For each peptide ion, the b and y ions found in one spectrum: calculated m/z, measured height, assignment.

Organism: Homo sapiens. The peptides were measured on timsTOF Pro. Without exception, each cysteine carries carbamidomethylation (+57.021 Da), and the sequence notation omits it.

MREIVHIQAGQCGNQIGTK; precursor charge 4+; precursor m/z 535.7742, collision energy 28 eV
305.182: 75 = y3
383.705: 56 = b6++
418.266: 34 = y4
439.213: 8 = y8++
440.247: 100 = b7++
504.276: 46 = b8++
530.276: 47 = b4
539.795: 55 = b9++
546.325: 40 = y5
568.306: 50 = b10++
629.344: 47 = b5
631.301: 52 = y12++
632.335: 39 = b11++
660.367: 22 = y6
712.350: 39 = b12++
717.389: 66 = y7
766.403: 59 = b6
877.420: 30 = y8
879.487: 51 = b7

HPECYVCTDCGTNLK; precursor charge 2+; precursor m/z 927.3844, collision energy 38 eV
235.119: 98 = b2
364.162: 32 = b3
687.255: 61 = b5
692.340: 100 = y6
786.324: 51 = b6
1068.445: 19 = y9
1162.429: 34 = b9
1167.513: 85 = y10
1322.460: 66 = b10
1330.577: 17 = y11
1490.607: 19 = y12
1619.650: 44 = y13

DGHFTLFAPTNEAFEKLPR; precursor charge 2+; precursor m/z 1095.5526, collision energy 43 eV
889.420: 43 = b8
1087.521: 100 = b10
1204.632: 50 = y10
1301.685: 24 = y11
1519.790: 48 = y13

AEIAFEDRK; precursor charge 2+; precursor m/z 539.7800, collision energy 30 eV
303.214: 34 = y2
314.171: 45 = b3
418.241: 40 = y3
532.277: 14 = b5
547.283: 29 = y4
694.352: 71 = y5
765.389: 100 = y6
878.473: 53 = y7
1007.516: 6 = y8

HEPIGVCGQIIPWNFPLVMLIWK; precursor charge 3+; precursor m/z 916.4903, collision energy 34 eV
267.109: 26 = b2
333.192: 26 = y2
425.697: 6 = b8++
446.276: 24 = y3
477.246: 15 = b4
489.727: 42 = b9++
534.267: 20 = b5
546.269: 100 = b10++
573.841: 24 = y9++
602.811: 33 = b11++
633.336: 33 = b6
651.337: 22 = b12++
690.401: 11 = y5
723.902: 34 = y11++
772.428: 35 = y12++
789.469: 21 = y6
793.366: 14 = b7
828.970: 26 = y13++
850.388: 25 = b8
874.932: 44 = b15++
902.553: 13 = y7
978.446: 36 = b9
999.606: 32 = y8
1091.530: 33 = b10
1146.674: 20 = y9
1151.597: 14 = b20++
1204.614: 52 = b11
1260.717: 27 = y10
1487.746: 20 = b13
1543.849: 12 = y12